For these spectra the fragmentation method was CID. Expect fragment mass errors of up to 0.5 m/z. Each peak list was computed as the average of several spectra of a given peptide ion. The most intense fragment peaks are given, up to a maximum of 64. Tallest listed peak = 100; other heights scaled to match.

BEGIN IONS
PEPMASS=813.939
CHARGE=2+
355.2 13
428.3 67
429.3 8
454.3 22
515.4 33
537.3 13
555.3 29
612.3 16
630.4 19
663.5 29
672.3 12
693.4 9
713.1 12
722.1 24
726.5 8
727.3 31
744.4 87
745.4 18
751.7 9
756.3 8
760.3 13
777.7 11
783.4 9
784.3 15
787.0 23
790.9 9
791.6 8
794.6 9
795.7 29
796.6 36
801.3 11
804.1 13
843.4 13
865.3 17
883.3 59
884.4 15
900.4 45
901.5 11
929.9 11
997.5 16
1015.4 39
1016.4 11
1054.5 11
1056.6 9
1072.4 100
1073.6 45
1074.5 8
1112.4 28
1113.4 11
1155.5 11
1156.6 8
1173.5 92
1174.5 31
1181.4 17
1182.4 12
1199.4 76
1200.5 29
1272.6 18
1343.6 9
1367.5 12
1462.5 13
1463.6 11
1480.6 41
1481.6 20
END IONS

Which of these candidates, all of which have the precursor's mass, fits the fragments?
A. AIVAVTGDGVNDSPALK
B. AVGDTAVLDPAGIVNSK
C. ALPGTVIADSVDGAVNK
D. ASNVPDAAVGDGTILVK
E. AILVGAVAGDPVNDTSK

A, namely AIVAVTGDGVNDSPALK. Counting the matched b and y ions gives 25 for A, 5 for B, 2 for C, 8 for D and 6 for E.

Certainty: 0.99
Peak annotations: 355.2 = b4; 428.3 = y4; 429.3 = y4 13C; 454.3 = b5; 515.4 = y5; 537.3 = b6-H2O; 555.3 = b6; 612.3 = b7; 630.4 = y6; 672.3 = y14^2; 722.1 = y15^2; 727.3 = b8; 744.4 = y7; 745.4 = y7 13C; 784.3 = b9; 843.4 = y8; 865.3 = b10-H2O; 883.3 = b10; 884.4 = b10 13C; 900.4 = y9; 901.5 = y9 13C; 997.5 = b11; 1015.4 = y10; 1016.4 = y10 13C; 1054.5 = y11-H2O; 1072.4 = y11; 1073.6 = y11 13C; 1112.4 = b12; 1113.4 = b12 13C; 1155.5 = y12-H2O; 1156.6 = y12-H2O 13C; 1173.5 = y12; 1174.5 = y12 13C; 1181.4 = b13-H2O; 1182.4 = b13-H2O 13C; 1199.4 = b13; 1200.5 = b13 13C; 1272.6 = y13; 1343.6 = y14; 1367.5 = b15; 1480.6 = b16; 1481.6 = b16 13C